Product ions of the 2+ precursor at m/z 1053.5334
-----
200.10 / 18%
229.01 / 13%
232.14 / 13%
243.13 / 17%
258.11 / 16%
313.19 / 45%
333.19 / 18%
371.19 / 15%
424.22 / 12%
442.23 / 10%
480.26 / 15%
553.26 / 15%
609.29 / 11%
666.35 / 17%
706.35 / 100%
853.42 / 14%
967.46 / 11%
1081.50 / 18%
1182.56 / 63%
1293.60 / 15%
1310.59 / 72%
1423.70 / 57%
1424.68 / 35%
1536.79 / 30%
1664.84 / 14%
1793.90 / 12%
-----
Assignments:
  706.35 y6
  1310.59 y11
  1182.56 y10
  1423.70 y12
  313.19 b3
  1536.79 y13
  1081.50 y9
  333.19 y3
  200.10 b2
  666.35 b6-NH3
  243.13 int(LE)
  258.11 int(EQ)
  1293.60 y11-NH3
  480.26 y4
  553.26 b5-NH3
  371.19 int(LEQ)
  853.42 y7
  1664.84 y14
  232.14 y2
  424.22 b4-H2O
  1793.90 y15
  967.46 y8
  609.29 y5
  442.23 b4
Candidate peptides:
1) QALEQLLQTNNFPEFTGR: secure, 99%
Modifications: none
Formula: C93H144N26O30
Monoisotopic mass: 2105.0542 Da
Matched intensity: 93%
Backbone bonds with an ion: 15 of 17
Species: Caenorhabditis elegans

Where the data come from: Sample source (organism): Caenorhabditis elegans. Conditions of this sample: material: whole animals, neuronal proteins labelled by TurboID; genotype: pan-neuronal pkc-1(A160E) gain of function; pan-neuronal TurboID; time: young adult; extract: streptavidin-enriched proteins, total peptides. The proteins underwent trypsin digestion. Mass spectrometer Q Exactive HF, fragmentation HCD.